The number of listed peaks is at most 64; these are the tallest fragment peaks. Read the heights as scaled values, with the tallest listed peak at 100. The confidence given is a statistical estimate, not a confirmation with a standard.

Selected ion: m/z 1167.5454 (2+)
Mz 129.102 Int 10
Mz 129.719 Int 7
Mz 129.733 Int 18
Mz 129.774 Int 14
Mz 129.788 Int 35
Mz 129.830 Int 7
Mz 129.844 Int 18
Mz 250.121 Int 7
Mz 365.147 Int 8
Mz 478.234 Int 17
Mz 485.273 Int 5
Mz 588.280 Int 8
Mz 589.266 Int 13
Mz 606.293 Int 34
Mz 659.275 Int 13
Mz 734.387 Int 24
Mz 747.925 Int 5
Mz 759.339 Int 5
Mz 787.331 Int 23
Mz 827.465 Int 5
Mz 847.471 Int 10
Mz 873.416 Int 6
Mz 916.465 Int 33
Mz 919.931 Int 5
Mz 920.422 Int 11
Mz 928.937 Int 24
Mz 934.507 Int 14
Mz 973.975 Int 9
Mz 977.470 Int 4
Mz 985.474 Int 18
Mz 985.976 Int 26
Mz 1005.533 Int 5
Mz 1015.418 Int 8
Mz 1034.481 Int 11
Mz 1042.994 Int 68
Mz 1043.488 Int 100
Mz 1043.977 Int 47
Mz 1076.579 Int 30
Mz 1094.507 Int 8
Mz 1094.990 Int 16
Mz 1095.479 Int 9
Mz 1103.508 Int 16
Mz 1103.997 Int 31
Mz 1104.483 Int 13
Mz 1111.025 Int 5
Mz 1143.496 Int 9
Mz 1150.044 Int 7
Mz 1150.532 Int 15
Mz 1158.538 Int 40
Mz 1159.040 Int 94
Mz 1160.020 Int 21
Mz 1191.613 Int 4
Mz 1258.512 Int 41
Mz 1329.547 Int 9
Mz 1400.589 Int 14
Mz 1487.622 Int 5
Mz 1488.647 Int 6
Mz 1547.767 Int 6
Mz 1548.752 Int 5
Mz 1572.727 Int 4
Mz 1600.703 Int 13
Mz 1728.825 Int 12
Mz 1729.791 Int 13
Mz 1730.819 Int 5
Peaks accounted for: 250.121 [y2 +CK], 365.147 [y3 +D], 478.234 [y4 +L], 606.293 [y5 +Q], 734.387 [y6 +K], 847.471 [y7 +L], 934.507 [y8 +S], 1005.533 [y9 +A], 1076.579 [y10 +A], 1191.613 [y11 +D], 1547.767 [y14 +PMQ], 916.465 [y16 2+ +RQ], 973.975 [y17 2+ +D], 659.275 [b7], 787.331 [b8 +Q], 1015.418 [b10 +PM], 1143.496 [b11 +Q], 1258.512 [b12 +D], 1329.547 [b13 +A], 1400.589 [b14 +A], 1487.622 [b15 +S], 1600.703 [b16 +L], 1728.825 [b17 +K], 928.937 [b18 2+ +Q], 985.474 [b19 2+ +L], 1042.994 [b20 2+ +D], 1094.507 [b21 2+ +C], 129.102 [y1-H2O], 588.280 [y5-H2O], 589.266 [y5-NH3], 919.931 [b18-H2O 2+], 920.422 [b18-NH3 2+], 1034.481 [b20-NH3 2+], 759.339 [a8], 1158.538 [prec-H2O 2+], 1159.040 [prec-NH3 2+], 485.273 [int KQLD], 985.976 [b19 2+ isotope], 1043.488 [b20 2+ isotope]
Candidates:
#1 GGGSEDRQPMQDAASLKQLDCK - 99%
Monoisotopic mass: 2333.0740 Da | Precursor mass error: +1.0 ppm | Share of listed intensity explained: 71% | Backbone bonds with an ion: 16 of 21 | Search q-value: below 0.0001 | Species: Akkermansia muciniphila | Precursor neutral mass: 2333.076 Da

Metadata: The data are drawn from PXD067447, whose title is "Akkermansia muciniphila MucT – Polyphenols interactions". Sample from Akkermansia muciniphila ATCC BAA-835. The proteins had been digested by trypsin. Instrument: Orbitrap Exploris 480, HCD.